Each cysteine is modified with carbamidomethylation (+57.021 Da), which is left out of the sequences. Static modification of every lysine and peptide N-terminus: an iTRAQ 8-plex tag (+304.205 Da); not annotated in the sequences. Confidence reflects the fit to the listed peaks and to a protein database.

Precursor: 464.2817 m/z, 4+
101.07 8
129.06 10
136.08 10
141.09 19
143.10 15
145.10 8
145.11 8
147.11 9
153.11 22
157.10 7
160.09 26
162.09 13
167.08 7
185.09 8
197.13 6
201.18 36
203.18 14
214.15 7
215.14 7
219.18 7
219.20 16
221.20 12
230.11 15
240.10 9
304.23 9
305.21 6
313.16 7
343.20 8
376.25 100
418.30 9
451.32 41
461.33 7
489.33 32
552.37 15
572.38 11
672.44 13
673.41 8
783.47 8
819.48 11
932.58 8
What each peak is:
y1 +K: 451.32
y2 +T: 552.37
b1 +A: 376.25
b2 +L: 489.33
b5 +TTQ: 819.48
b6 +L: 932.58
b3-H2O: 572.38
b4-H2O: 673.41
Suggested sequence: ALTTQLIEQTK
Match confidence: firm, 99%
Other candidates: none found
Mods: only the fixed ones
Calculated mass: 1853.1083 Da
Precursor mass error: -5.7 ppm
Matched intensity: 38%
Cleavages seen: 6 of 10
Observed mass: 1853.098 Da

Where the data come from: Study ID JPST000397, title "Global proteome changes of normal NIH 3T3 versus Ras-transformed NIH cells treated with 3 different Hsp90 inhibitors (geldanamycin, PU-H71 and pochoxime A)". Material from Mus musculus was analysed. Recorded for this sample: material: cultured fibroblast cells; time: 24 h treatment; medium: DMEM with 10% fetal bovine serum; mixed in run: normal NIH-3T3 and Ras-transformed NIH-3T3 cells treated with vehicle (DMSO), geldanamycin, PU-H71 or pochoxime A. Enzymatic digestion was performed using trypsin. Which instrument? TripleTOF 5600.